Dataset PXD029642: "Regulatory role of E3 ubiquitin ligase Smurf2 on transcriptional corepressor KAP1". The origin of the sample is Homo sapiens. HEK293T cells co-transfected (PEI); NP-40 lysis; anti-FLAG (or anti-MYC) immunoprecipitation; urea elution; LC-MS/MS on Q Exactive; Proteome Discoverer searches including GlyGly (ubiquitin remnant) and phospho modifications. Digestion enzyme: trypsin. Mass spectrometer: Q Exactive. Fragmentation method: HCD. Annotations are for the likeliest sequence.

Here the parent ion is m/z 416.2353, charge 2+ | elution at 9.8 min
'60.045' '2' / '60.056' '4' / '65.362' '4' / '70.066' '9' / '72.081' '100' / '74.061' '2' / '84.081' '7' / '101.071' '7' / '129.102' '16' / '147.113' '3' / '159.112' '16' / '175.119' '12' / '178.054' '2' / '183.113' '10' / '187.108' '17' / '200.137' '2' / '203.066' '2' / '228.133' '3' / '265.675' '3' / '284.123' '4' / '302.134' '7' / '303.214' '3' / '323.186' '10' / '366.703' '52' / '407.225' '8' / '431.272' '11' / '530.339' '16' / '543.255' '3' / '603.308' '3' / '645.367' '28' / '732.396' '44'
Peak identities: [(175.12, "y1"), (303.21, "y2"), (431.27, "y3"), (530.34, "y4"), (265.68, "y4++"), (645.37, "y5"), (323.19, "y5++"), (732.40, "y6"), (366.70, "y6++"), (187.11, "b2"), (302.13, "b3"), (284.12, "b3-H2O"), (159.11, "a2"), (407.23, "parent-H2O++"), (200.14, "int. VQ-CO"), (203.07, "int. SD"), (228.13, "int. VQ"), (60.05, "immonium S"), (72.08, "immonium V"), (84.08, "immonium K-NH3"), (101.07, "immonium Q")]
Match: VSDVQKR (confident, 99%)
Formula: C34H62N12O12 | Calculated monoisotopic mass: 830.4610 Da | Intensity explained: 87% | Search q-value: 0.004 | Source protein: Transcription intermediary factor 1-beta (TRIM28, Q13263) | Protein positions: 284-290 | Neutral mass: 830.456 Da | Specificity: one end was not made by the enzyme